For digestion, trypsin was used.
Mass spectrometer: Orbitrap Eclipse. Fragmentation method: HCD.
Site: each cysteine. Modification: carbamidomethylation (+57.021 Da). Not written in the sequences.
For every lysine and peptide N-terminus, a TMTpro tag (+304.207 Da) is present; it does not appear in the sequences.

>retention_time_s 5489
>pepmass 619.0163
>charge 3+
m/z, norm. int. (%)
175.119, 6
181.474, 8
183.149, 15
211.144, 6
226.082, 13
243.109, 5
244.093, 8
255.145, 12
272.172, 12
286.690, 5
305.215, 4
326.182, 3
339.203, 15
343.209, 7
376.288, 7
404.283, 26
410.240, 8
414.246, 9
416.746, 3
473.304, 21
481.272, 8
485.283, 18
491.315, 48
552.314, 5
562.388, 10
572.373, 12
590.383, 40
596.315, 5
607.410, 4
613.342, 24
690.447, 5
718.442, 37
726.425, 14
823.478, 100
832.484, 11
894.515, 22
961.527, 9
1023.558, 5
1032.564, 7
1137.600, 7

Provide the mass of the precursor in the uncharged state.
Computed: 1854.027 Da. Method: (m/z − 1.00728) × 3.

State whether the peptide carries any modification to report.
The answer is no.

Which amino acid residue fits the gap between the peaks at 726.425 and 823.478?
Gap 97.053: proline (P), residue mass 97.053.

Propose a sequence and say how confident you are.
VSVQNEAPLQAAAPR (prob. 99%)

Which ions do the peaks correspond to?
  175.119 y1
  183.149 internal PL-CO
  211.144 internal PL
  226.082 internal NE-H2O
  243.109 internal QN
  244.093 internal NE
  255.145 y2-NH3
  272.172 y2
  305.215 tag ion
  326.182 y3-NH3
  339.203 internal PLQ
  343.209 y3
  376.288 a1
  404.283 b1
  410.240 internal APLQ
  414.246 y4
  473.304 b2-H2O
  485.283 y5
  491.315 b2
  552.314 internal PLQAAA
  562.388 a3
  572.373 b3-H2O
  590.383 b3
  596.315 y6-NH3
  613.342 y6
  690.447 a4
  718.442 b4
  726.425 y7
  823.478 y8
  832.484 b5
  894.515 y9
  961.527 b6
  1023.558 y10
  1032.564 b7
  1137.600 y11

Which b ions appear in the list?
b1, b2, b3, b4, b5, b6 and b7.